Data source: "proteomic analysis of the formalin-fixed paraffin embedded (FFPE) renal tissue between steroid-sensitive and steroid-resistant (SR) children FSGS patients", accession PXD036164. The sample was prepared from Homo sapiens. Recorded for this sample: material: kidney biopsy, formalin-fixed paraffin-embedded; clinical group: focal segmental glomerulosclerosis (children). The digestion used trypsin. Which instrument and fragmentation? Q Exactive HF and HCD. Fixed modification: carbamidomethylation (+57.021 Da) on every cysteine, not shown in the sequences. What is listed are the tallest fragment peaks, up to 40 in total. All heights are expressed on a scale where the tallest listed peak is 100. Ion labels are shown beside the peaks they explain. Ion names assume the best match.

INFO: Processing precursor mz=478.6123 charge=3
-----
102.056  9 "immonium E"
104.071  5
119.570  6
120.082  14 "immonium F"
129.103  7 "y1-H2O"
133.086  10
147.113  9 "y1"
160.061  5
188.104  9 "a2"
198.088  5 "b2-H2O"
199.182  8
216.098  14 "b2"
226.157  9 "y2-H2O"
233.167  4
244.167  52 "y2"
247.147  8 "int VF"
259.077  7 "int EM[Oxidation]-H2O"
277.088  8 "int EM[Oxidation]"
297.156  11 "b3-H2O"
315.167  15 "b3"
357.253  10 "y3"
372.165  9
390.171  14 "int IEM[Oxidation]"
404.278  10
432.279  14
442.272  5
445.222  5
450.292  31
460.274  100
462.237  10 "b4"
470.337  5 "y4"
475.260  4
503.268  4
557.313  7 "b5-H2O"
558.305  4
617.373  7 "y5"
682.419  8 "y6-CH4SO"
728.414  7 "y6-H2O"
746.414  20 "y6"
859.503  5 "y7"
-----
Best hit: NTVFLIEM[Oxidation]LLPK
Certainty: almost certain
Elemental formula: C67H112N14O18S; Theoretical neutral mass: 1432.8000 Da; Precursor mass error: +10.5 ppm; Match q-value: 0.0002; Measured neutral mass: 1432.815 Da; Residues the ladder does not order: N1-T2